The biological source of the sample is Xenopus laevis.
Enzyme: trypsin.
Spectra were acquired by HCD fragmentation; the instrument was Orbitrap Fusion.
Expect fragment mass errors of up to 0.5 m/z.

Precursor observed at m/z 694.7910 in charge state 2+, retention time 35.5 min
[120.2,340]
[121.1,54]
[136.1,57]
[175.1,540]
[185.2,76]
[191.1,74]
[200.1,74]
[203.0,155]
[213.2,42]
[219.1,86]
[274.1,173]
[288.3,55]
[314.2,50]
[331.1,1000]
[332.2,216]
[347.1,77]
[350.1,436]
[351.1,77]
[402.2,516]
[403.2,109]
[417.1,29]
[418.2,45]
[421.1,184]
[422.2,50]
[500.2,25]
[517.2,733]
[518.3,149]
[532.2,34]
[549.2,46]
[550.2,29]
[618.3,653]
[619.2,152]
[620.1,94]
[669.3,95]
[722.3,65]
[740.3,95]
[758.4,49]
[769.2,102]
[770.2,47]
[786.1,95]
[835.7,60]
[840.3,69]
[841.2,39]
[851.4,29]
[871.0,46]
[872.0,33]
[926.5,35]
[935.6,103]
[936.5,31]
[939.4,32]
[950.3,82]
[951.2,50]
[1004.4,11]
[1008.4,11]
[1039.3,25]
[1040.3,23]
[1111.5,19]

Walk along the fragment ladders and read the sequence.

Given a precursor m/z of 694.7910 and a charge of 2+, the neutral mass equals 1387.567 Da.

Stepping through the y ions from the C-terminus, beginning from water plus a proton (19.018):
y1 175.1: +156.1 = R
y2 274.1: +99.0 = V
y3 331.1: +57.0 = G
y4 402.2: +71.1 = A
y5 517.2: +115.0 = D
y6 618.3: +101.1 = T
y 769.2: +150.9 = a gap, not read here
y 840.3: +71.1 = A
y 1039.3: +199.0 = a mass that would fit A + K/Q
From the final y ion to the full peptide (MH+): 349.3 = a mass that would fit W + Y

b-ion series, N-terminus onward, starting at 1.007 (a proton):
b2 203.0: +202.0 = a mass that would fit A + M, or C + V, or D + S, or T + T
b3 350.1: +147.1 = F
b4 421.1: +71.0 = A
b5 549.2: +128.1 = K/Q

Combined: [gap 202.0]FA(K/Q)A[gap 150.9]TDAGVR. These steps give only the mass of each gap.

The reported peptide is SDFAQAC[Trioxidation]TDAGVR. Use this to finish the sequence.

202.0 = SD (calculated 202.059)
150.9 = C[Trioxidation] (calculated 150.994)
Peptide mass: 1387.567 Da (calculated).

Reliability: highly likely, 90%
Fragment matches:
* 120.2 = F immonium
* 175.1 = y1
* 185.2 = b2-H2O
* 203.0 = b2
* 274.1 = y2
* 314.2 = y3-NH3
* 331.1 = y3
* 350.1 = b3
* 351.1 = b3 iso1
* 402.2 = y4
* 421.1 = b4
* 422.2 = b4 iso1
* 500.2 = y5-NH3
* 517.2 = y5
* 518.3 = y5 iso1
* 532.2 = b5-NH3
* 549.2 = b5
* 618.3 = y6
* 619.2 = y6 iso1
* 769.2 = y7
* 770.2 = y7 iso1
* 840.3 = y8
* 841.2 = y8 iso1
* 950.3 = y9-H2O
* 1039.3 = y10